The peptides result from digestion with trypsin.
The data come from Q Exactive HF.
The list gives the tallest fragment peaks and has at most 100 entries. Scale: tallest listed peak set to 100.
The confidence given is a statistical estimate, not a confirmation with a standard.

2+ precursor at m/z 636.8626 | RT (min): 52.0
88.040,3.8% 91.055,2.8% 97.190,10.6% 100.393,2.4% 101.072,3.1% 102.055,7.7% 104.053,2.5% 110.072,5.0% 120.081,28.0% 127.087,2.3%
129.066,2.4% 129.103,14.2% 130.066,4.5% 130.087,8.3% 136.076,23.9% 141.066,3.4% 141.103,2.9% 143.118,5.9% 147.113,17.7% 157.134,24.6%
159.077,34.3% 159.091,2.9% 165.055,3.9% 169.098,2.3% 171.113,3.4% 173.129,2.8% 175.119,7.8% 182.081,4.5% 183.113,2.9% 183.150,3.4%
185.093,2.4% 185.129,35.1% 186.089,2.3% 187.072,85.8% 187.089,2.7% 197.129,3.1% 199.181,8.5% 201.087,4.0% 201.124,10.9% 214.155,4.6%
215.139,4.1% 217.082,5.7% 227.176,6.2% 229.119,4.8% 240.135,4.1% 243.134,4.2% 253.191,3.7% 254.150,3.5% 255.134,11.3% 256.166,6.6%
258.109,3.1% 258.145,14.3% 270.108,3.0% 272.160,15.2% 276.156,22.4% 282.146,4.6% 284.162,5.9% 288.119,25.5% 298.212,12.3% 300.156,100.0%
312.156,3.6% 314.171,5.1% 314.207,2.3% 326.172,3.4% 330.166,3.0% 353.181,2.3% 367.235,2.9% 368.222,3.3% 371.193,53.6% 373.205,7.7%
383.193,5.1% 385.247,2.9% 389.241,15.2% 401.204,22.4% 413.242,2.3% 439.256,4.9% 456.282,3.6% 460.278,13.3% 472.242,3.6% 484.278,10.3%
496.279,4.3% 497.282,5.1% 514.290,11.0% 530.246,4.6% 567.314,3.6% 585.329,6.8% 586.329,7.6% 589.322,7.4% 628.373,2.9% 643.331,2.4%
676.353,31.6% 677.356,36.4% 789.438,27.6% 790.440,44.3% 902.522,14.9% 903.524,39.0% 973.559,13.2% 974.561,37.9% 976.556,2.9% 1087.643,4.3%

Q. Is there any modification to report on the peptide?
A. No modifications to list.

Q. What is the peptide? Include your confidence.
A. DALALISEAIEK
Chance of being right: 99%
Other possibilities: -

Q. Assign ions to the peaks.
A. 88.04 is a1 | 102.06 is E immonium | 129.10 is y1-H2O | 130.09 is y1-NH3 | 147.11 is y1 | 157.13 is int(AL-CO) | 159.08 is a2 | 173.13 is int(IS-CO) | 183.11 is int(IS-H2O) | 185.13 is int(AL) | 187.07 is b2 | 199.18 is int(LI-CO) | 201.09 is int(EA) | 201.12 is int(IS) | 215.14 is int(IE-CO) | 217.08 is int(SE) | 227.18 is int(LI) | 243.13 is int(IE) | 256.17 is int(ALA) | 258.15 is y2-H2O | 270.11 is int(SEA-H2O) | 272.16 is a3 | 276.16 is y2 | 282.15 is b3-H2O | 288.12 is int(SEA) | 298.21 is int(LAL) | 300.16 is b3 | 314.17 is int(EAI) | 314.21 is int(LIS) | 330.17 is y6-NH3^2 | 353.18 is b4-H2O | 371.19 is b4 | 385.25 is int(ALIS) | 389.24 is y3 | 401.20 is int(ISEA) | 456.28 is a5 | 460.28 is y4 | 484.28 is b5 | 589.32 is y5 | 676.35 is y6 | 789.44 is y7 | 902.52 is y8 | 973.56 is y9

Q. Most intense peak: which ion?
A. m/z 300.156 is due to b3, that is, the first 3 residues (DAL), charge 1+.

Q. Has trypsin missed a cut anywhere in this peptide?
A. Missed sites: 0.

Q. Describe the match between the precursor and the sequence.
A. The theoretical value, m/z 636.8559, yields a relative error of +10.5 ppm.